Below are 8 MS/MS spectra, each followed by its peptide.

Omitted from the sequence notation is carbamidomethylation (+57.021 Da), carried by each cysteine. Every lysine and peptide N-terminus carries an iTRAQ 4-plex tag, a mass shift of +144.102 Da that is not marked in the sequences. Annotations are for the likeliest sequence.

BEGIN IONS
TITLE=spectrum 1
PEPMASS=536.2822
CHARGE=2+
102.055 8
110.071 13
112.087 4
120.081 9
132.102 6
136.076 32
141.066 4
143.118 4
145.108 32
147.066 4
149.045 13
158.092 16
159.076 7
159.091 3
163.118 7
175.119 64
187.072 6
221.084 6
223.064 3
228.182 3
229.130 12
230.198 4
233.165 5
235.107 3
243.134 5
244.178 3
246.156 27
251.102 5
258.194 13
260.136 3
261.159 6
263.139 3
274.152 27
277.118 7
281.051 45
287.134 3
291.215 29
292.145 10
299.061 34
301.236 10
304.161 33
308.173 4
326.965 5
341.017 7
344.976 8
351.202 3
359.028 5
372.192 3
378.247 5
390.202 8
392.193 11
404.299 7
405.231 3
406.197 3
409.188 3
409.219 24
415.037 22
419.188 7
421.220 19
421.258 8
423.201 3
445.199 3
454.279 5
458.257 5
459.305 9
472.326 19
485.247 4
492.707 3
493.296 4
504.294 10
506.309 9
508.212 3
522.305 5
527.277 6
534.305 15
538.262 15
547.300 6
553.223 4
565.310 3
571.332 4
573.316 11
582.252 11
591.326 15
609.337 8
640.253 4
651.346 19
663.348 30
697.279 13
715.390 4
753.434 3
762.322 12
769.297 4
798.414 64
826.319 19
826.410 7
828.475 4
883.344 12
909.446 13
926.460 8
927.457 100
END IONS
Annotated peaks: 175.119 is y1+ +R | 246.156 is y2+ +A | 409.219 is y3+ +Y | 538.262 is y4+ +E | 651.346 is y5+ +L | 798.414 is y6+ +F | 274.152 is b1+ +E | 421.220 is b2+ +F | 534.305 is b3+ +L | 663.348 is b4+ +E | 826.410 is b5+ +Y | 158.092 is y1-NH3+ | 229.130 is y2-NH3+ | 392.193 is y3-NH3+ | 506.309 is a3+ | 527.277 is precursor-H2O++ | 372.192 is int FLE-H2O | 390.202 is int FLE | 406.197 is int LEY | 102.055 is immonium E | 112.087 is immonium R-NH3 | 120.081 is immonium F | 136.076 is immonium Y | 145.108 is whole tag
Leading candidate: EFLEYAR
Posterior probability: 0.99
Elemental formula: C47[13C]3H74N11[15N]O14; Precursor error: -1.9 ppm; Matched intensity: 39%; Bonds covered: 6 of 6; Neutral mass: 1070.550 Da; Order not fixed by the main ion series: none

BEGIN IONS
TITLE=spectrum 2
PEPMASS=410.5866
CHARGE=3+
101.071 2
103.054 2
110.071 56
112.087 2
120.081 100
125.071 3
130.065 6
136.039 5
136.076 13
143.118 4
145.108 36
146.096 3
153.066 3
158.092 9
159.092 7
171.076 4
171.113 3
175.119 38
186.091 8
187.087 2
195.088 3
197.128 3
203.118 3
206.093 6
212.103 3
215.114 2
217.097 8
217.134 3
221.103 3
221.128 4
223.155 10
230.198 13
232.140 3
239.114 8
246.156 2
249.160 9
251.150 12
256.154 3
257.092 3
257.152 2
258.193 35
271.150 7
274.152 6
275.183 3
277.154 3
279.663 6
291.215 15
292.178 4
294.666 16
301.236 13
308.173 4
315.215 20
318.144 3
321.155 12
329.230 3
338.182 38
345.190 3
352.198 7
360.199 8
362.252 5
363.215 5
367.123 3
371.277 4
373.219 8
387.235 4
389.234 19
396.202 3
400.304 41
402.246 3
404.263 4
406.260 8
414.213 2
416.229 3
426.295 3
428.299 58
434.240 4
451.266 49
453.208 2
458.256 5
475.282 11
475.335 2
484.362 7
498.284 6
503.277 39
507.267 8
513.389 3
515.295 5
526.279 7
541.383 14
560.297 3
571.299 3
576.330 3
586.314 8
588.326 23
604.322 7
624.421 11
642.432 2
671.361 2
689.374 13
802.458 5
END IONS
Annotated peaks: 175.119 is y1+ +R | 338.182 is y2+ +Y | 451.266 is y3+ +L | 588.326 is y4+ +H | 294.666 is y4++ | 689.374 is y5+ +T | 345.190 is y5++ | 802.458 is y6+ +L | 258.193 is b1+ +L | 315.215 is b2+ +G | 428.299 is b3+ +I | 541.383 is b4+ +L | 642.432 is b5+ +T | 158.092 is y1-NH3+ | 321.155 is y2-NH3+ | 434.240 is y3-NH3+ | 571.299 is y4-NH3+ | 671.361 is y5-H2O+ | 624.421 is b5-H2O+ | 230.198 is a1+ | 400.304 is a3+ | 513.389 is a4+ | 143.118 is int GI-CO | 171.113 is int GI | 221.103 is int TH-H2O | 223.155 is int HL-CO | 239.114 is int TH | 249.160 is int LY-CO | 251.150 is int HL | 277.154 is int LY | 352.198 is int LTH | 414.213 is int HLY | 110.071 is immonium H | 112.087 is immonium R-NH3 | 136.076 is immonium Y | 145.108 is whole tag
Leading candidate: LGILTHLYR
Posterior probability: 0.99
Elemental formula: C55[13C]3H96N15[15N]O13; Precursor error: -2.8 ppm; Matched intensity: 56%; Bonds covered: 8 of 8; Neutral mass: 1228.738 Da; Order not fixed by the main ion series: none

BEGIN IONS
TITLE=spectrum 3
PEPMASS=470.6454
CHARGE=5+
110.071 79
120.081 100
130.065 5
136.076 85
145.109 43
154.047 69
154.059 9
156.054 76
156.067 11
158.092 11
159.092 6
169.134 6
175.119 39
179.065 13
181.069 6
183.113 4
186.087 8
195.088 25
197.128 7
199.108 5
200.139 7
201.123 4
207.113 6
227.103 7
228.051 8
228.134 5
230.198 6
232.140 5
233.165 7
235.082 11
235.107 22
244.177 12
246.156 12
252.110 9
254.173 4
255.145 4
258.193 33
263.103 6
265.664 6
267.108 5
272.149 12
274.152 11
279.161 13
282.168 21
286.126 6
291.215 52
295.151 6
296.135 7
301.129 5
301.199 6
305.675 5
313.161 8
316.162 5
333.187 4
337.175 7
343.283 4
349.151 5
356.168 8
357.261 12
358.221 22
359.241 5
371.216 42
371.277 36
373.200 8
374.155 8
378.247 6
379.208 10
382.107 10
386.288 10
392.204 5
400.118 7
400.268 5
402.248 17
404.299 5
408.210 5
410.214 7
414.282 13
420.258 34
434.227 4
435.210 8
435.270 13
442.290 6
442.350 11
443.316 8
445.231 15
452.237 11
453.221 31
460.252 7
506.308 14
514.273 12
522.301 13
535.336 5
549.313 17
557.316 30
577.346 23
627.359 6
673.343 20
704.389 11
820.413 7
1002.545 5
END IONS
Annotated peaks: 291.215 is y1+ +K | 420.258 is y2+ +E | 557.316 is y3+ +H | 279.161 is y3++ | 704.389 is y4+ +F | 1002.545 is y7+ +ANL | 282.168 is b1+ +H | 445.231 is b2+ +Y | 673.343 is b4+ +LD | 337.175 is b4++ | 820.413 is b5+ +F | 402.248 is y2-H2O+ | 254.173 is a1+ | 349.151 is int YAN | 110.071 is immonium H | 120.081 is immonium F | 136.076 is immonium Y | 145.109 is whole tag
Leading candidate: HYLDFINHYANLFHEK
Posterior probability: 0.99
Elemental formula: C106[13C]6H157N27[15N]2O27; Precursor error: -1.7 ppm; Matched intensity: 36%; Bonds covered: 9 of 15; Neutral mass: 2348.191 Da; Order not fixed by the main ion series: L3-D4, I6-Y9, A10-L12

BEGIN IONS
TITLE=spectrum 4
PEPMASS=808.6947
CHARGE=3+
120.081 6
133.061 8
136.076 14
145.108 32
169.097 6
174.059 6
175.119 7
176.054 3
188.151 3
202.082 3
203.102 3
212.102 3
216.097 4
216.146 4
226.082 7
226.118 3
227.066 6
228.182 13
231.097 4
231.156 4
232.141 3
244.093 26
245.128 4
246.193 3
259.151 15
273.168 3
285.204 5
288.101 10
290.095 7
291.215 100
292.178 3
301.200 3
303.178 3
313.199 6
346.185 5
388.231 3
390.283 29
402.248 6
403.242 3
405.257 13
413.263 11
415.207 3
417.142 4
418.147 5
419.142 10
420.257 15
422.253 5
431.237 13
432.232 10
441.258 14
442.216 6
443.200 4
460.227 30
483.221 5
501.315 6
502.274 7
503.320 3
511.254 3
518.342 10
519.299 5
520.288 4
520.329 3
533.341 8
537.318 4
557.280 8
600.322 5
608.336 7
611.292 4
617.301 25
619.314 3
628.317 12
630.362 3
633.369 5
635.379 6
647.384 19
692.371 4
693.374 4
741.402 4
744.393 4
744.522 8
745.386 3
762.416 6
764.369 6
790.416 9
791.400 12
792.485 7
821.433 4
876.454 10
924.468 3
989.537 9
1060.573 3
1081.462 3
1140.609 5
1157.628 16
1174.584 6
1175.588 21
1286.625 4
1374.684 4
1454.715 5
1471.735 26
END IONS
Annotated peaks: 133.061 is y1+ +N | 216.146 is b1+ +A | 303.178 is b2+ +S | 431.237 is b3+ +Q | 502.274 is b4+ +A | 617.301 is b5+ +D | 764.369 is b6+ +F | 244.093 is y2-H2O+ | 188.151 is a1+ | 403.242 is a3+ | 120.081 is immonium F | 136.076 is immonium Y | 145.108 is whole tag
Leading candidate: ASQADFNSDYSGDKSEATEN
Posterior probability: 0.90
Elemental formula: C94[13C]6H150N26[15N]2O42; Precursor error: +0.8 ppm; Matched intensity: 17%; Bonds covered: 7 of 19; Neutral mass: 2423.062 Da; Order not fixed by the main ion series: N7-E19

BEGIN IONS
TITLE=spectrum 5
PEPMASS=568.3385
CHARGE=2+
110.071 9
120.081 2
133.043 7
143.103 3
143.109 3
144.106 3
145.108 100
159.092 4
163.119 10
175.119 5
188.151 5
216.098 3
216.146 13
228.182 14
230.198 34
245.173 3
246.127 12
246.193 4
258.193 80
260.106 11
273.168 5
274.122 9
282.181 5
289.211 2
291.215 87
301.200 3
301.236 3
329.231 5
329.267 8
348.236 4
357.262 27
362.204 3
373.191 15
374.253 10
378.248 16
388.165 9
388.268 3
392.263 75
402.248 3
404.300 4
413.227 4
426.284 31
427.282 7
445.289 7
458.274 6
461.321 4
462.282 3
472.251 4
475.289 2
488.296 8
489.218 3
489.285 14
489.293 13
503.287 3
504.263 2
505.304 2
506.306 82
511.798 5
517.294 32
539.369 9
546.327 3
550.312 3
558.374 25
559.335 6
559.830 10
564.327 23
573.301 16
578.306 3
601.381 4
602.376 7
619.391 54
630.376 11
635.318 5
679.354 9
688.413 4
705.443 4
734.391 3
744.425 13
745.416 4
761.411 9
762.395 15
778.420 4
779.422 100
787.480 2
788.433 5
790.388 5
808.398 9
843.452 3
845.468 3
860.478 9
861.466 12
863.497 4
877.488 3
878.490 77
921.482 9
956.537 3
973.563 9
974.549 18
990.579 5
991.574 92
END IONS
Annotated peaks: 291.215 is y1+ +K | 392.263 is y2+ +T | 506.306 is y3+ +N | 619.391 is y4+ +L | 779.422 is y5+ +C | 878.490 is y6+ +V | 258.193 is b1+ +L | 357.262 is b2+ +V | 517.294 is b3+ +C | 630.376 is b4+ +L | 744.425 is b5+ +N | 845.468 is b6+ +T | 374.253 is y2-H2O+ | 488.296 is y3-H2O+ | 601.381 is y4-H2O+ | 761.411 is y5-H2O+ | 762.395 is y5-NH3+ | 860.478 is y6-H2O+ | 861.466 is y6-NH3+ | 230.198 is a1+ | 329.267 is a2+ | 489.293 is a3+ | 559.335 is precursor-H2O++ | 559.830 is precursor-NH3++ | 216.098 is int NT | 246.127 is int CL-CO | 260.106 is int VC | 274.122 is int CL | 373.191 is int VCL | 388.165 is int CLN | 133.043 is immonium C(cam) | 145.108 is whole tag
Leading candidate: LVCLNTK
Posterior probability: 0.99
Elemental formula: C44[13C]6H90N12[15N]2O13S; Precursor error: -4.4 ppm; Matched intensity: 65%; Bonds covered: 6 of 6; Neutral mass: 1134.662 Da; Order not fixed by the main ion series: none

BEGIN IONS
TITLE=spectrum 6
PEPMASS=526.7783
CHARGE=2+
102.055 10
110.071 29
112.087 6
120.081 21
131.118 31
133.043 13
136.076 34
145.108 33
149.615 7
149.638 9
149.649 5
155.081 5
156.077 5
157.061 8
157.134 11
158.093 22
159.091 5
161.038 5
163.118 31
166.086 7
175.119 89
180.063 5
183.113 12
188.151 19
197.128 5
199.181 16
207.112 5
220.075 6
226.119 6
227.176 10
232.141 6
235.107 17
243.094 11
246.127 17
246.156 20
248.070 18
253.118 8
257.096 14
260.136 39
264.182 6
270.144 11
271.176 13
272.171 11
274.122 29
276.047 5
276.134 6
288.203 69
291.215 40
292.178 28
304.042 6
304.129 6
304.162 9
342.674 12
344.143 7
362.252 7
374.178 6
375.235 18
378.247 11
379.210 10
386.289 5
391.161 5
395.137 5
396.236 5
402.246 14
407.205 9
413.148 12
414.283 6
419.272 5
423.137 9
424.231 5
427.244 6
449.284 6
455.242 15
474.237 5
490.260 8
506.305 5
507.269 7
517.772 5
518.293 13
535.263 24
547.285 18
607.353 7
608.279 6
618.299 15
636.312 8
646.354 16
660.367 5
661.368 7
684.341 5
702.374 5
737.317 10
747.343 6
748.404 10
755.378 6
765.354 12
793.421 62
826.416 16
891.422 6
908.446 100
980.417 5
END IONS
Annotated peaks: 175.119 is y1+ +R | 288.203 is y2+ +L | 518.293 is y4+ +TE | 646.354 is y5+ +Q | 793.421 is y6+ +F | 260.136 is b1+ +D | 407.205 is b2+ +F | 535.263 is b3+ +Q | 636.312 is b4+ +T | 765.354 is b5+ +E | 158.093 is y1-NH3+ | 271.176 is y2-NH3+ | 618.299 is b4-H2O+ | 747.343 is b5-H2O+ | 232.141 is a1+ | 379.210 is a2+ | 507.269 is a3+ | 517.772 is precursor-H2O++ | 102.055 is immonium E | 112.087 is immonium R-NH3 | 120.081 is immonium F | 145.108 is whole tag
Leading candidate: DFQTELR
Posterior probability: 0.99
Elemental formula: C43[13C]3H73N12[15N]O15; Precursor error: +0.0 ppm; Matched intensity: 35%; Bonds covered: 6 of 6; Neutral mass: 1051.542 Da; Order not fixed by the main ion series: none

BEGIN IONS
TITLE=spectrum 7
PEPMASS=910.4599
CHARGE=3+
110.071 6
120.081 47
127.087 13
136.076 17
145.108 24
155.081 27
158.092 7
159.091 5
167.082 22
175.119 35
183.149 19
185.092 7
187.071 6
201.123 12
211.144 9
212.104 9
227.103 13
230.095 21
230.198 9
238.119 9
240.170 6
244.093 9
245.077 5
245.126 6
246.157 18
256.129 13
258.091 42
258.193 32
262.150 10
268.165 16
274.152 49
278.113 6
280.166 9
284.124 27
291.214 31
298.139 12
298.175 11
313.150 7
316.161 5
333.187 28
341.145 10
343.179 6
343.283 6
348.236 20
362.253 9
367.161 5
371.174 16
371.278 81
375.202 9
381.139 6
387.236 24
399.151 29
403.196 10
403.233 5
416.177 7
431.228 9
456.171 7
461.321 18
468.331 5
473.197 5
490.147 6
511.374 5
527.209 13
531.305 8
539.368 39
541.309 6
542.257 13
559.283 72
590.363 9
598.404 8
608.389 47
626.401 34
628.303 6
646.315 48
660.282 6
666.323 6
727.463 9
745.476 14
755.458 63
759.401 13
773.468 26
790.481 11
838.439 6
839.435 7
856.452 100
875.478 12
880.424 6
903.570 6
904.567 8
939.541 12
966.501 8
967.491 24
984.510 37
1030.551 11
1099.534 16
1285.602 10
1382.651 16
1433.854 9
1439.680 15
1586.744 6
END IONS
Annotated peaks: 175.119 is y1+ +R | 262.150 is y2+ +S | 333.187 is y3+ +A | 559.283 is y5+ +PE | 646.315 is y6+ +S | 759.401 is y7+ +L | 856.452 is y8+ +P | 984.510 is y9+ +Q | 1099.534 is y10+ +D | 1285.602 is y12+ +GE | 1382.651 is y13+ +P | 1439.680 is y14+ +G | 1586.744 is y15+ +F | 258.193 is b1+ +L | 371.278 is b2+ +L | 468.331 is b3+ +P | 539.368 is b4+ +A | 626.401 is b5+ +S | 773.468 is b6+ +F | 1030.551 is b8+ +PC | 158.092 is y1-NH3+ | 245.126 is y2-NH3+ | 316.161 is y3-NH3+ | 542.257 is y5-NH3+ | 628.303 is y6-H2O+ | 838.439 is y8-H2O+ | 966.501 is y9-H2O+ | 967.491 is y9-NH3+ | 608.389 is b5-H2O+ | 755.458 is b6-H2O+ | 230.198 is a1+ | 343.283 is a2+ | 511.374 is a4+ | 598.404 is a5+ | 745.476 is a6+ | 127.087 is int GP-CO | 155.081 is int GP | 167.082 is int SP-H2O | 183.149 is int LP-CO | 185.092 is int SP | 187.071 is int GE | 201.123 is int LS | 211.144 is int LP | 212.104 is int GPG | 227.103 is int PE | 230.095 is int PC-CO | 238.119 is int PAS-H2O | 244.093 is int DQ | 245.077 is int ED | 256.129 is int PAS | 258.091 is int PC | 280.166 is int PLS-H2O | 284.124 is int PGE | 298.139 is int PEA | 298.175 is int PLS | 341.145 is int DQP | 371.174 is int PCI | 399.151 is int PGED | 403.196 is int PASF | 527.209 is int PGEDQ | 660.282 is int PASFPC | 120.081 is immonium F | 145.108 is whole tag
Leading candidate: LLPASFPCIFGPGEDQPLSPEASR
Posterior probability: 0.99
Elemental formula: C120[13C]3H189N30[15N]O37S; Precursor error: -2.7 ppm; Matched intensity: 76%; Bonds covered: 20 of 23; Neutral mass: 2728.358 Da; Order not fixed by the main ion series: P7-C8, G13-E14, P20-E21

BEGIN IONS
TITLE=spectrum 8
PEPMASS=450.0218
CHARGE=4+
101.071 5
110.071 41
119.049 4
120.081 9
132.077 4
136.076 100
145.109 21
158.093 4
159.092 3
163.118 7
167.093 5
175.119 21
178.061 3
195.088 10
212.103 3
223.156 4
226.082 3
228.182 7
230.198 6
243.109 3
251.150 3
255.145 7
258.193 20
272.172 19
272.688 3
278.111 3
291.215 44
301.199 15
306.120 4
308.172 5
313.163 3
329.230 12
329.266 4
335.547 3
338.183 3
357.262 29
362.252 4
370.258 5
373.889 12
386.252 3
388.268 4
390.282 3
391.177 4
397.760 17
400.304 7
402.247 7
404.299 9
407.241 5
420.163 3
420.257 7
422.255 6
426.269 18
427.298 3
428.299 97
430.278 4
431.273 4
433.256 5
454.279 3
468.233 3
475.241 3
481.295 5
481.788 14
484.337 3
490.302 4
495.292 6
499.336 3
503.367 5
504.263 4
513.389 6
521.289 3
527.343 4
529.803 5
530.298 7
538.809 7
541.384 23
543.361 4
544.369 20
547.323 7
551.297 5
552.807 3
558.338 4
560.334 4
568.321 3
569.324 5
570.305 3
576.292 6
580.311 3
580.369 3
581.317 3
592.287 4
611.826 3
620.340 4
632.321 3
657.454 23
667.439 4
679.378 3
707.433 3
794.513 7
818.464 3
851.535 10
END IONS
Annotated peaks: 175.119 is y1+ +R | 272.172 is y2+ +P | 544.369 is y3+ +K | 272.688 is y3++ | 657.454 is y4+ +I | 329.230 is y4++ | 794.513 is y5+ +H | 397.760 is y5++ | 851.535 is y6+ +G | 426.269 is y6++ | 490.302 is y7++ +Q | 547.323 is y8++ +N | 258.193 is b1+ +L | 357.262 is b2+ +V | 428.299 is b3+ +A | 541.384 is b4+ +L | 158.093 is y1-NH3+ | 255.145 is y2-NH3+ | 527.343 is y3-NH3+ | 481.788 is y7-NH3++ | 538.809 is y8-NH3++ | 620.340 is y9-NH3++ | 230.198 is a1+ | 329.266 is a2+ | 400.304 is a3+ | 513.389 is a4+ | 167.093 is int GH-CO | 195.088 is int GH | 223.156 is int HI-CO | 243.109 is int NQ | 251.150 is int HI | 308.172 is int GHI | 370.258 is int KP | 580.369 is int GHIK | 101.071 is immonium Q | 110.071 is immonium H | 136.076 is immonium Y | 145.109 is whole tag
Leading candidate: LVALYNQGHIKPR
Posterior probability: 0.99
Elemental formula: C77[13C]6H137N23[15N]2O19; Precursor error: -4.6 ppm; Matched intensity: 66%; Bonds covered: 12 of 12; Neutral mass: 1796.058 Da; Order not fixed by the main ion series: none

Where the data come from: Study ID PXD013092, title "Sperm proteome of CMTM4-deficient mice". Biological source: Mus musculus. Sample details: material: sperm; itraq mix: Cmtm4 knockout and wild type. The digesting enzyme was trypsin. The instrument was Q Exactive.